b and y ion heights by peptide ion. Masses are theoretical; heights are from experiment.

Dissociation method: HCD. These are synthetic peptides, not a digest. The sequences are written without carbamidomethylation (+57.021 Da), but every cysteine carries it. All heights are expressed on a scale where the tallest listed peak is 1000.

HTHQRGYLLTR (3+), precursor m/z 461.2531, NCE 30
722.4196[100] (y6)
665.3981[50] (y5)
622.8466[1000] (y10^2+)
572.3227[720] (y9^2+)
553.7963[10] (b9^2+)
503.7932[140] (y8^2+)
502.3347[70] (y4)
497.2543[40] (b8^2+)
440.7123[10] (b7^2+)
439.7640[10] (y7^2+)
389.2507[40] (y3)
330.6699[10] (b5^2+)
276.1666[10] (y2)
239.1139[190] (b2)
175.1190[160] (y1)

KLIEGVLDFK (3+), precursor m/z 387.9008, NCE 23
678.3821[120] (y6)
640.4028[340] (b6)
621.3607[50] (y5)
541.3344[770] (b5)
522.2922[1000] (y4)
484.3130[70] (b4)
409.2082[440] (y3)
355.2704[150] (b3)
311.1840[10] (y5^2+)
294.1812[540] (y2)
271.1708[10] (b5^2+)
261.6497[220] (y4^2+)
242.6601[10] (b4^2+)
242.1863[30] (b2)
147.1128[130] (y1)

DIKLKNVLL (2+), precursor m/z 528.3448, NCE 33
924.5877[161] (b8)
827.5713[605] (y7)
811.5036[679] (b7)
712.4352[271] (b6)
699.4763[444] (y6)
598.3923[259] (b5)
586.3923[346] (y5)
470.8313[271] (y8^2+)
470.2973[568] (b4)
462.7975[358] (b8^2+)
458.2973[37] (y4)
414.2893[704] (y7^2+)
406.2554[506] (b7^2+)
357.2133[210] (b3)
356.7213[173] (b6^2+)
344.2544[12] (y3)
245.1860[1000] (y2)
229.1183[531] (b2)
132.1019[568] (y1)